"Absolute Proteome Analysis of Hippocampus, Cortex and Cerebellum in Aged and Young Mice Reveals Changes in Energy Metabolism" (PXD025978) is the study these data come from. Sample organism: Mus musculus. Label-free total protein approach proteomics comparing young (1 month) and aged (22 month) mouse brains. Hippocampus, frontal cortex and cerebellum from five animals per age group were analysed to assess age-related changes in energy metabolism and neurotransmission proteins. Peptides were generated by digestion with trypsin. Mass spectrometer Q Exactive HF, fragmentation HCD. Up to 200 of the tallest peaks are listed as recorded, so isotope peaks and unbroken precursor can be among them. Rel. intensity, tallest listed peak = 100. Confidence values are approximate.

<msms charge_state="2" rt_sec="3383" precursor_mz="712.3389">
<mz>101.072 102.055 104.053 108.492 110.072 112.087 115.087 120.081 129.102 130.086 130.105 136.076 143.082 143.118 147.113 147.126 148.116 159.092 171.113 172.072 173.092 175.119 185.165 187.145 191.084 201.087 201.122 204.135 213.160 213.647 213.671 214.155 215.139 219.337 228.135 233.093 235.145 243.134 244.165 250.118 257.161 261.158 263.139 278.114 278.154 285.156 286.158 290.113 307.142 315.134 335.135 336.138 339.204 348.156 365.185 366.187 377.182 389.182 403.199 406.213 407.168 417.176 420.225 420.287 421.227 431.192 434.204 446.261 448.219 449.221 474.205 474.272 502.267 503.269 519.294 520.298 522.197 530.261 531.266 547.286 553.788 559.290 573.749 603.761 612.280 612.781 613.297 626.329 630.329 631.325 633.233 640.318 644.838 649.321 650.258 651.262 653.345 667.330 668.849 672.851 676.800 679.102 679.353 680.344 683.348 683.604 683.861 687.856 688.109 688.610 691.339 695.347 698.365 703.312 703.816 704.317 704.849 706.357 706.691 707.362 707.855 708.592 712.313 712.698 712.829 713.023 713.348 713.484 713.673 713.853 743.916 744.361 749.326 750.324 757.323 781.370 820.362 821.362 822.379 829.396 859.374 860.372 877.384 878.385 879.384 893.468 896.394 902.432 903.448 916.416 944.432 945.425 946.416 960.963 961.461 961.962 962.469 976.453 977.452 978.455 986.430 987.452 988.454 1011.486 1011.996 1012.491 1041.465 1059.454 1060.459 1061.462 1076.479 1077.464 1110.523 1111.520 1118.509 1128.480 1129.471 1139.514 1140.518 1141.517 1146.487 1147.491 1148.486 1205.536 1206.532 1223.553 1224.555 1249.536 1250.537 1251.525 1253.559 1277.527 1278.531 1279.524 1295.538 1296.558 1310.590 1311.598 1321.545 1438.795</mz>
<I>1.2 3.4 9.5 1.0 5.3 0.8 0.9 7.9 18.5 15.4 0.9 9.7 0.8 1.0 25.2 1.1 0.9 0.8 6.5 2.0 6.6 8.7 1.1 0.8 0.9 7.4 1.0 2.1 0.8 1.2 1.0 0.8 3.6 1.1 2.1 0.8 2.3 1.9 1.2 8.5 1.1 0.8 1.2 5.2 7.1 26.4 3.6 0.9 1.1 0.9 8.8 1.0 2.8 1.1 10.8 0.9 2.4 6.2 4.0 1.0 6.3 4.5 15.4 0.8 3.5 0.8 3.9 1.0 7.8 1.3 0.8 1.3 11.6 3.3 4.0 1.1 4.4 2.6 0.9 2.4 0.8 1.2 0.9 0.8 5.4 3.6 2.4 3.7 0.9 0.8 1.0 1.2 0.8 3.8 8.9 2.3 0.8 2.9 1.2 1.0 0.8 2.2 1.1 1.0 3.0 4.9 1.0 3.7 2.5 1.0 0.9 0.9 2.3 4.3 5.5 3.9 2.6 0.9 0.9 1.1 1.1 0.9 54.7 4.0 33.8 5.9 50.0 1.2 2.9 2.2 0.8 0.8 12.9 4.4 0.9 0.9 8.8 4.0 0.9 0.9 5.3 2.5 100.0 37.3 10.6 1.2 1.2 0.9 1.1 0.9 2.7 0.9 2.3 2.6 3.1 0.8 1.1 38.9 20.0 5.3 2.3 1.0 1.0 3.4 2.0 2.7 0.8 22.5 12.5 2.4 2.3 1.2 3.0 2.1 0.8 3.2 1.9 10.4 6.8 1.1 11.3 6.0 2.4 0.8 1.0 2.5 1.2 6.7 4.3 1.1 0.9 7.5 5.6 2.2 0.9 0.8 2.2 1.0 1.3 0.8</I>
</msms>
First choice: LGNYVGAVQDCER, 0.99
Mods: none
Formula: C59H94N18O21S
Mass error: +5.0 ppm
Explained intensity: 45%
Cleavages seen: 11 of 12
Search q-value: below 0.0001
Protein match: Small glutamine-rich tetratricopeptide repeat-containing protein alpha (Sgta, Q8BJU0)
Protein's organism: Mus musculus
Fragment assignments:
175.119	y1
407.168	y3
522.197	y4
650.258	y5
749.326	y6
820.362	y7
877.384	y8
976.453	y9
1139.514	y10
1253.559	y11
1310.590	y12
171.113	b2
285.156	b3
448.219	b4
547.286	b5
633.233	y5-NH3
859.374	y8-H2O
431.192	b4-NH3
530.261	b5-NH3
143.118	a2
257.161	a3
420.225	a4
519.294	a5
703.816	p-NH3^2
172.072	int GN
228.135	int VQ
235.145	int YV-CO
250.118	int NY-CO
263.139	int YV
278.114	int NY
335.135	int GNY
377.182	int NYV
434.204	int GNYV
101.072	immonium Q
102.055	immonium E
112.087	immonium R-NH3
136.076	immonium Y
286.158	b3 iso1
336.138	int GNY iso1
421.227	a4 iso1
449.221	b4 iso1
520.298	a5 iso1
531.266	b5-NH3 iso1
651.262	y5 iso1
704.317	p-NH3^2 iso1
750.324	y6 iso1
821.362	y7 iso1
860.372	y8-H2O iso1
878.385	y8 iso1
879.384	y8 iso2
977.452	y9 iso1
978.455	y9 iso2
1140.518	y10 iso1
1141.517	y10 iso2
1311.598	y12 iso1